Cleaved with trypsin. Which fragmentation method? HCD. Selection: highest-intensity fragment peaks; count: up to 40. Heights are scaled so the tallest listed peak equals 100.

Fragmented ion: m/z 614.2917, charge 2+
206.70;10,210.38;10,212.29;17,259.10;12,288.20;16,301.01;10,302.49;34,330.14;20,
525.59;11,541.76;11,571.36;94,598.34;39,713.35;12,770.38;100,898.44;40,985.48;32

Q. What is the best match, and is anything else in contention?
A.
- AGNSQGDFYIR: 0.99

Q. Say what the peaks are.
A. 259.10 = internal GNS; 288.20 = y2; 330.14 = b4; 598.34 = y4; 713.35 = y5; 770.38 = y6; 898.44 = y7; 985.48 = y8

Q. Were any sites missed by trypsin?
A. Zero.

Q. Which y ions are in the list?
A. y2, y4, y5, y6, y7 and y8.